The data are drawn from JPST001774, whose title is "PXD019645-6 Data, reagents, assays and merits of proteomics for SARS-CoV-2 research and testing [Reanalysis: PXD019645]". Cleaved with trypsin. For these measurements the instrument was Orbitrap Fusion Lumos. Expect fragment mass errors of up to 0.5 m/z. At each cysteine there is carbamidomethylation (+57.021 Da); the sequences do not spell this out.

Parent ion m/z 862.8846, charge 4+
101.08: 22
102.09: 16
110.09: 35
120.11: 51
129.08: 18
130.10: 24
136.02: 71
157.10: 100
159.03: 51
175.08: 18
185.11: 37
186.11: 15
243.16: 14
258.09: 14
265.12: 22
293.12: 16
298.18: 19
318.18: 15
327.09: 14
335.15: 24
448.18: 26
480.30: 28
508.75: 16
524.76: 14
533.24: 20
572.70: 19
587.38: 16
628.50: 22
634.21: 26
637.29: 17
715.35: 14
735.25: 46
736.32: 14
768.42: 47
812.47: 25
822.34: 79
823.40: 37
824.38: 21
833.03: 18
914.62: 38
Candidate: ALQGFFDREGEELEYEFDEQGHSTWLCR [0.99]
Mods: only the fixed ones | Formula: C152H214N40O51S | Precursor mass error: -0.3 ppm | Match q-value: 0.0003 | Order not shown by the fragments: A1-L2, Q3-E9, G10-E14, Y15-E16, F17-D18
Assigned peaks: 110.09 imm(H) | 120.11 imm(F) | 136.02 imm(Y) | 157.10 a2 or y1-H2O | 159.03 imm(W) | 175.08 y1 | 185.11 b2 | 335.15 y2 | 448.18 y3 | 480.30 y7++ | 508.75 y8++ | 533.24 b9++ | 572.70 y9++ | 634.21 y4 | 637.29 y10++ | 735.25 y5 | 736.32 y5 iso1 | 768.42 y12++ | 822.34 y6 | 823.40 y6 iso1 | 914.62 y14++